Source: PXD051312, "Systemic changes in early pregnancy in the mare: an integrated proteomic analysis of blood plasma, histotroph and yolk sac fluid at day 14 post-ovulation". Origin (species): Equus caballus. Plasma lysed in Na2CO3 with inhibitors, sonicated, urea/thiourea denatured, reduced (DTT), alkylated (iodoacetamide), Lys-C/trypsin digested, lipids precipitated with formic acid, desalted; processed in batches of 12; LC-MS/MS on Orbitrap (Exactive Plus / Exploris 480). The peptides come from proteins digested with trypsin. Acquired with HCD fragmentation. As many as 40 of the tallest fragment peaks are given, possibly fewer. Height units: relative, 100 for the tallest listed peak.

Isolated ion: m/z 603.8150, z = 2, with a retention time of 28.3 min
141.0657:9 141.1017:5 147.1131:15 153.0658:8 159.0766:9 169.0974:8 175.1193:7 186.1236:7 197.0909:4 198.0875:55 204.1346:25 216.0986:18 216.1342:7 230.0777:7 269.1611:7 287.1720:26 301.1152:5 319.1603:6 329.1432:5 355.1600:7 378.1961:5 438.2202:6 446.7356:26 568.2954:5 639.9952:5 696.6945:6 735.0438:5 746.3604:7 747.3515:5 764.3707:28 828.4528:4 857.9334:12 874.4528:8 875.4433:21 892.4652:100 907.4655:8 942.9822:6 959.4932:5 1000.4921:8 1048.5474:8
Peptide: ASGVPNRFSGSK, 99%
Mods: none
Explained intensity: 56%
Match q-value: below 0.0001
Protein match: Immmunoglobulin lambda light chain variable region (IGL, A0A0A1E6Q0)
Position in protein: 76-87
Precursor neutral mass: 1205.615 Da
Order taken from the database: P5-F8, S9-S11
Fragment assignments:
| m/z | ion |
|---|---|
| 892.4652 | y8 |
| 198.0875 | b3-H2O |
| 446.7356 | y8^2 |
| 875.4433 | y8-NH3 |
| 216.0986 | b3 |
| 147.1131 | y1 |
| 159.0766 | b2 |
| 141.0657 | b2-H2O |
| 1048.5474 | y10 |
| 874.4528 | y8-H2O |
| 216.1342 | y2-H2O |
| 438.2202 | y8-NH3^2 |
| 568.2954 | y11^2 |
| 378.1961 | y4 |